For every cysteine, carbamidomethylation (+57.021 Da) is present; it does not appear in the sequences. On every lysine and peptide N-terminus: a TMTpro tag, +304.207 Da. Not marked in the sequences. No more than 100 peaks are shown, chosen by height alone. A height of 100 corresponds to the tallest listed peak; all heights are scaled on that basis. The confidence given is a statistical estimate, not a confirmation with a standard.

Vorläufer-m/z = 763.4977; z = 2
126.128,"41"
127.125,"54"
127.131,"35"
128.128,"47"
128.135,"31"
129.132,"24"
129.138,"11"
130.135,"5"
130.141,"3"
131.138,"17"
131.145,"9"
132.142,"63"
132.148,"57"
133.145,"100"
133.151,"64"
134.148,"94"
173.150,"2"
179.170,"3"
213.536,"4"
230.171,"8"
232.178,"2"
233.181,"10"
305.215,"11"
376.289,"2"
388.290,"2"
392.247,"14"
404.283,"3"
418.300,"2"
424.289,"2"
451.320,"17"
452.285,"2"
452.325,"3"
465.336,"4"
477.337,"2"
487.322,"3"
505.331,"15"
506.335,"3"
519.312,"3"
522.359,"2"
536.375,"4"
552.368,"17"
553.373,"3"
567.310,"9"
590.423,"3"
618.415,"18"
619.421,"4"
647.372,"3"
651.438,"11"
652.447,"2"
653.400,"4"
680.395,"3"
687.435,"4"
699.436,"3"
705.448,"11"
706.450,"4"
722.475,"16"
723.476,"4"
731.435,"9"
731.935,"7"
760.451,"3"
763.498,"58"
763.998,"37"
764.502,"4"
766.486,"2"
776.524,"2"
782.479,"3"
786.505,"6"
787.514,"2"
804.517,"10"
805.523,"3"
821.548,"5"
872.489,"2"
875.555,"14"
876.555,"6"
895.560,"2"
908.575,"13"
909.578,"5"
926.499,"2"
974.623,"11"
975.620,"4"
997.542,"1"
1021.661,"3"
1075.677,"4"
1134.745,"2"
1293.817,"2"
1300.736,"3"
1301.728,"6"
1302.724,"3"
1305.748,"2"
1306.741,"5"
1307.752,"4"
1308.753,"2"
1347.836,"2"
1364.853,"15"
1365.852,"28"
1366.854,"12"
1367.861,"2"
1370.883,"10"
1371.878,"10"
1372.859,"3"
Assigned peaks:
m/z 133.145: tag reporter
m/z 134.148: tag reporter
m/z 133.151: tag reporter
m/z 132.142: tag reporter
m/z 763.498: parent 2+
m/z 132.148: tag reporter
m/z 127.125: tag reporter
m/z 128.128: tag reporter
m/z 126.128: tag reporter
m/z 763.998: parent 2+ iso1
m/z 127.131: tag reporter
m/z 128.135: tag reporter
m/z 129.132: tag reporter
m/z 618.415: b3
m/z 552.368: y2
m/z 451.320: y1
m/z 131.138: tag reporter
m/z 722.475: y4
m/z 505.331: b2
m/z 392.247: b1
m/z 875.555: b6
m/z 908.575: y6
m/z 705.448: b4
m/z 974.623: b7
m/z 129.138: tag reporter
m/z 651.438: y3
m/z 305.215: tag ion
m/z 804.517: b5
m/z 131.145: tag reporter
m/z 786.505: b5-H2O
m/z 876.555: b6 iso1
m/z 130.135: tag reporter
m/z 821.548: y5
m/z 909.578: y6 iso1
m/z 687.435: b4-H2O
m/z 706.450: b4 iso1
m/z 764.502: parent 2+ iso2
m/z 1075.677: b8
m/z 723.476: y4 iso1
m/z 619.421: b3 iso1
m/z 975.620: b7 iso1
m/z 130.141: tag reporter
m/z 553.373: y2 iso1
m/z 1021.661: y7
m/z 805.523: b5 iso1
m/z 487.322: b2-H2O
m/z 590.423: a3
m/z 452.325: y1 iso1
m/z 506.335: b2 iso1
m/z 776.524: a5
m/z 787.514: b5-H2O iso1
m/z 1134.745: y8
m/z 477.337: a2
m/z 652.447: y3 iso1
First choice: SLISVAVTK (0.99)
Mods: only the fixed ones
Formula: C57[13C]14H126N12[15N]4O19
Precursor mass error: +4.7 ppm
Explained intensity: 82%
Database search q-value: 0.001
Protein: Alpha-aminoadipic semialdehyde dehydrogenase (ALDH7A1, P49419)
Position in protein: 224-232
Measured neutral mass: 1524.981 Da
Specificity: one end was not made by the enzyme

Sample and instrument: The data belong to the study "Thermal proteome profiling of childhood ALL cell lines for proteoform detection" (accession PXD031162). This one is from Homo sapiens. Recorded for this sample: material: cells; health: childhood B cell precursor acute lymphoblastic leukemia; extract: soluble protein after heat treatment; fraction: 57. The digesting enzyme was trypsin. Which instrument and fragmentation? Q Exactive HF and HCD.